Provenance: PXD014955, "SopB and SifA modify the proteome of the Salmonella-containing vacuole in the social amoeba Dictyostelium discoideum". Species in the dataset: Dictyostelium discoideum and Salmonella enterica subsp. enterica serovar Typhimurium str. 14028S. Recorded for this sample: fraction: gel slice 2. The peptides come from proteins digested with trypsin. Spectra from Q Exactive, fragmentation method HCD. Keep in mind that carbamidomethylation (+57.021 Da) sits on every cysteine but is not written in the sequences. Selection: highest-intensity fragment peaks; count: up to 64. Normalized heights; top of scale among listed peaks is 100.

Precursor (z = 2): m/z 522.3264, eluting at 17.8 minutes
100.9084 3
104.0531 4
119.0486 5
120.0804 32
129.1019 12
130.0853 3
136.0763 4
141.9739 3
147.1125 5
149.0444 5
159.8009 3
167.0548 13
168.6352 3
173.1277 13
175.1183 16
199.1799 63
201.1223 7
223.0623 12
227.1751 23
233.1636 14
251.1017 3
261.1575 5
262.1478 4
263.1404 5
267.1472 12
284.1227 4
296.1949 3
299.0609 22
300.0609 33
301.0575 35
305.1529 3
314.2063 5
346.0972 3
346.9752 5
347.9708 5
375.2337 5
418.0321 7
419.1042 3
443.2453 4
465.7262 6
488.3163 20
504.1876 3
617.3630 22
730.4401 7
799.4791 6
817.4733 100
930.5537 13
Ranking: {"LLSLELLSR": "99%"}
Chemical formula: C47H86N12O14; Monoisotopic mass: 1042.6386 Da; Precursor mass error: -0.4 ppm; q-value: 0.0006; From protein: Arf guanyl-nucleotide exchange factor (DDB_G0290369, Q54G75); Organism: Dictyostelium discoideum; Measured neutral mass: 1042.638 Da; Order not fixed by the main ion series: none
Interpreted peaks: y1 +R at 175.12, y2 +S at 262.15, y3 +L at 375.23, y4 +L at 488.32, y5 +E at 617.36, y6 +L at 730.44, y7 +S at 817.47, y8 +L at 930.55, b2 +LL at 227.18, b3 +S at 314.21, b3-H2O at 296.19, a2 at 199.18, int(LS-CO) at 173.13, int(LS) at 201.12, int(LSLE) at 443.25